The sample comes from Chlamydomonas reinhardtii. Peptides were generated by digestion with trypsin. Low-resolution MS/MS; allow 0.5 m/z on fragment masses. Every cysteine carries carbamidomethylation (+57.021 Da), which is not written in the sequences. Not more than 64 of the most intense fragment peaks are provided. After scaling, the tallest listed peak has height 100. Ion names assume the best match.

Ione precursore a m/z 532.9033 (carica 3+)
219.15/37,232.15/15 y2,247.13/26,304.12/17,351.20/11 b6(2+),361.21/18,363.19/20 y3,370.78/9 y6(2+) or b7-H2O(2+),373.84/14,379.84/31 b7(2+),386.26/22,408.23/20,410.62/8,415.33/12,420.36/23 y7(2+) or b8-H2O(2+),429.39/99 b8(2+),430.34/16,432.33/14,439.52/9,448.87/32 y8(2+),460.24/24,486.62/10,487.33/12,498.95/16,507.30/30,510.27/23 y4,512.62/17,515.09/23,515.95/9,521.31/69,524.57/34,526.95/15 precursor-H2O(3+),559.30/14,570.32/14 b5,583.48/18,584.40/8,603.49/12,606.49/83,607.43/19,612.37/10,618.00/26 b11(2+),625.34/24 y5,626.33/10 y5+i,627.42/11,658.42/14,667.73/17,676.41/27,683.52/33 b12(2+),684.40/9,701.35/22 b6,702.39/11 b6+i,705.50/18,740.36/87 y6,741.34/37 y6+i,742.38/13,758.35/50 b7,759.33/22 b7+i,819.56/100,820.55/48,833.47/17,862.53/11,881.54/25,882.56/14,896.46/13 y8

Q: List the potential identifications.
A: HFPSTMGVDDFMGR - near certain

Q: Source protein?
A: Low-CO2 inducible protein LCIB (LciB, Q75NZ2), residues 85 to 98; it is shared, with other genes numbering 1.